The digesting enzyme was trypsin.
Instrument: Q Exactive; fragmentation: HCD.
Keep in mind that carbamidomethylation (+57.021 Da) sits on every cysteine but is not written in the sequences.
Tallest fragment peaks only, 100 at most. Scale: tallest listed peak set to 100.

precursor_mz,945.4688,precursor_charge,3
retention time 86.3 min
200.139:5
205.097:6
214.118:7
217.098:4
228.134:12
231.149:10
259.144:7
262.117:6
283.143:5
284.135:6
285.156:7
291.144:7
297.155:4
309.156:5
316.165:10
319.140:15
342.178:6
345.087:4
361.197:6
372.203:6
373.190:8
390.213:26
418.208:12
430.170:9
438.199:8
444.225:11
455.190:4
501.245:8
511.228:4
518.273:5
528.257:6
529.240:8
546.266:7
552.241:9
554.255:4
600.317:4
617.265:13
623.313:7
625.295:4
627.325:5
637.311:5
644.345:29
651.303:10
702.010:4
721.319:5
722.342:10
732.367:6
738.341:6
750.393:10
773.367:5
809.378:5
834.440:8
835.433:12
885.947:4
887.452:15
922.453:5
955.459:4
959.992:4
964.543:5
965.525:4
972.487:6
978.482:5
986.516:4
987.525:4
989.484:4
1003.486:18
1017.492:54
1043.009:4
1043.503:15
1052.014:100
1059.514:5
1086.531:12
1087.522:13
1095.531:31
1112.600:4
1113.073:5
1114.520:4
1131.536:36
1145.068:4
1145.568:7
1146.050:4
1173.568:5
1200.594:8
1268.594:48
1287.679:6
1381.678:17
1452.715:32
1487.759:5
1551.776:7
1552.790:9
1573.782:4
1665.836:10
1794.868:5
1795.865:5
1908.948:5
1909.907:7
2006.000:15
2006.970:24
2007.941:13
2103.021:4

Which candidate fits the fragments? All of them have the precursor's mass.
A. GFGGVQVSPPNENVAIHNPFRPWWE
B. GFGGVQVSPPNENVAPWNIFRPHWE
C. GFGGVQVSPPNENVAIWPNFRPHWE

Answer: A
The b and y ions that match come to 21 for A, 18 for B and 19 for C.

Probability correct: 99%
Matched peaks:
* 200.139 = internal VQ-CO
* 205.097 = b2
* 214.118 = internal NV
* 228.134 = internal VQ
* 262.117 = b3
* 285.156 = internal GVQ
* 291.144 = a4
* 309.156 = internal PPN
* 319.140 = b4
* 342.178 = internal GGVQ
* 390.213 = a5
* 418.208 = b5
* 438.199 = internal PPNE
* 455.190 = internal PNEN
* 518.273 = a6
* 528.257 = b6-H2O
* 529.240 = b6-NH3
* 546.266 = b6
* 552.241 = internal PPNEN
* 554.255 = internal PNENV
* 617.265 = y4
* 625.295 = internal PNENVA
* 627.325 = b7-H2O
* 732.367 = b8
* 773.367 = y5
* 1003.486 = y16²⁺
* 1017.492 = y7
* 1043.009 = y17-H2O²⁺
* 1043.503 = y17-NH3²⁺
* 1052.014 = y17²⁺
* 1086.531 = y18-H2O²⁺
* 1095.531 = y18²⁺
* 1131.536 = y8
* 1145.068 = y19²⁺
* 1145.568 = y19²⁺ iso1
* 1268.594 = y9
* 1381.678 = y10
* 1452.715 = y11
* 1551.776 = y12
* 1552.790 = y12 iso1
* 1665.836 = y13
* 1794.868 = y14
* 1795.865 = y14 iso1
* 2103.021 = y17